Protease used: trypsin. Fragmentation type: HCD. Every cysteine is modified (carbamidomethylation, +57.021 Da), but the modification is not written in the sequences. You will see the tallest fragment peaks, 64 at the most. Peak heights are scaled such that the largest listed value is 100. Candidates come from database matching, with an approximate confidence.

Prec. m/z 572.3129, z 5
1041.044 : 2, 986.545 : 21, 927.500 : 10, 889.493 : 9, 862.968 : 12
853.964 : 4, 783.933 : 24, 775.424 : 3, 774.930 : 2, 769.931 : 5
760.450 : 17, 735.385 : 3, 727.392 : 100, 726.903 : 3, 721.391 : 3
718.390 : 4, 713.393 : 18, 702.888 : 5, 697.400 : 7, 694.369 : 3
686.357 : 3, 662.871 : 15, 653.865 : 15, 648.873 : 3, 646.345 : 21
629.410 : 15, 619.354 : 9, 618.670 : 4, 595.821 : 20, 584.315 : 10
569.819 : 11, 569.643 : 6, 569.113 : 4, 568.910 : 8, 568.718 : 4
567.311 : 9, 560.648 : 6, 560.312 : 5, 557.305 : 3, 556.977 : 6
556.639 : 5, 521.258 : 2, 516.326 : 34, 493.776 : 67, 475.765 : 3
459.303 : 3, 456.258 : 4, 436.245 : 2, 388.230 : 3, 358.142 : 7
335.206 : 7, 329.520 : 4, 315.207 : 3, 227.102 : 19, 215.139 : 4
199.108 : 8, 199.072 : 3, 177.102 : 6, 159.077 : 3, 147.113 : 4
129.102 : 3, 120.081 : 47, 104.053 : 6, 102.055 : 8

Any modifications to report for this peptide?
The answer is no.

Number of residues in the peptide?
Number of residues: 27.

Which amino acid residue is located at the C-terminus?
Lysine, i.e. K.

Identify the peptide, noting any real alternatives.
ALRDAGLAVRDVSELTGFPEMLGGRVK, 99%

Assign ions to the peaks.
m/z 102.055: imm E
m/z 104.053: imm M
m/z 120.081: imm F
m/z 129.102: y1-H2O
m/z 147.113: y1
m/z 159.077: int TG
m/z 199.108: int PE-CO
m/z 215.139: int LT
m/z 227.102: int PE
m/z 315.207: y6^2+
m/z 329.520: y9^3+
m/z 358.142: int PEM
m/z 436.245: y8-H2O^2+
m/z 456.258: b4
m/z 459.303: y4
m/z 493.776: y9^2+
m/z 516.326: y5
m/z 556.639: b16^3+
m/z 556.977: b16^3+ isotope
m/z 567.311: y10^2+
m/z 568.910: parent-NH3^5+
m/z 569.113: parent-NH3^5+ isotope
m/z 569.819: b11^2+
m/z 584.315: b6
m/z 595.821: y11^2+
m/z 619.354: b12^2+
m/z 629.410: y6
m/z 646.345: y12^2+
m/z 653.865: b13-H2O^2+
m/z 662.871: b13^2+
m/z 694.369: y13-NH3^2+
m/z 697.400: b7
m/z 702.888: y13^2+
m/z 718.390: b14-H2O^2+
m/z 727.392: b14^2+
m/z 760.450: y7
m/z 774.930: b15-H2O^2+
m/z 775.424: b15-NH3^2+
m/z 783.933: b15^2+
m/z 853.964: b17-H2O^2+
m/z 862.968: b17^2+
m/z 889.493: y8
m/z 927.500: b18-H2O^2+
m/z 986.545: y9
m/z 1041.044: b20-NH3^2+

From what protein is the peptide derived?
Bifunctional purine biosynthesis protein ATIC (ATIC, P31939), residues 40 to 66.

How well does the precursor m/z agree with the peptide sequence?
Referenced to the computed m/z of 572.3129, the error is 0.0 ppm.

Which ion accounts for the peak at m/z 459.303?
The peak at m/z 459.303 is the ion y4, which here means the last 4 residues (GRVK), charge 1+.